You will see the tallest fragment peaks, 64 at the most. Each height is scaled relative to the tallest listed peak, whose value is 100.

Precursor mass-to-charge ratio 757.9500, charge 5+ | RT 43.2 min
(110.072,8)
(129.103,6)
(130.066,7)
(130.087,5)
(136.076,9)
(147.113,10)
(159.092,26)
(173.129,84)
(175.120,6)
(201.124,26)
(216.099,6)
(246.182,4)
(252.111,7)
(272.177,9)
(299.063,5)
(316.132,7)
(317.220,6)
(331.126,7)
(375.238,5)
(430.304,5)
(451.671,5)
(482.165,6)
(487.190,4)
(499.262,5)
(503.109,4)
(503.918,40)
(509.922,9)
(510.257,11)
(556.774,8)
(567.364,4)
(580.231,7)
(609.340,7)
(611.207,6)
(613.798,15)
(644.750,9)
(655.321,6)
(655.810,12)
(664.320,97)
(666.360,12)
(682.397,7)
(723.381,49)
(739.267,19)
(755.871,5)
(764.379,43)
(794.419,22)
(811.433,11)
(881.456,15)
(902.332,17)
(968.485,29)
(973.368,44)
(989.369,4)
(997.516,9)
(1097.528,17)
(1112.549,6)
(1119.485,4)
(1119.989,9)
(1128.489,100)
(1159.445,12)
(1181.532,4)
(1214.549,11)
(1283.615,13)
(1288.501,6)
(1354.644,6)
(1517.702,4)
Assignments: 147.113 y1 +K, 246.182 y2 +V, 317.220 y3 +A, 430.304 y4 +L, 567.364 y5 +H, 682.397 y6 +D, 811.433 y7 +E, 997.516 y8 +W, 499.262 y8(2+), 1112.549 y9 +D, 556.774 y9(2+), 613.798 y10(2+) +N, 664.320 y11(2+) +T, 764.379 y13(2+) +SL, 509.922 y13(3+), 1119.485 b27(3+), 129.103 y1-H2O, 130.087 y1-NH3, 655.810 y11-NH3(2+), 755.871 y13-NH3(2+), 331.126 int TND, 110.072 Imm-H, 136.076 Imm-Y, 159.092 Imm-W, 510.257 y13(3+) 13C
Peptide call: WTRNPDDITNEEYGEFYKSLTNDWEDHLAVK
P(correct): 90%
Modifications: none; Matched intensity: 34%; Protein match: Heat shock protein HSP 90-alpha (HSP90AA1, P07900); Taxon: Homo sapiens; Measured neutral mass: 3784.714 Da

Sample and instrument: The sample originates from Homo sapiens. The data were collected using HCD fragmentation.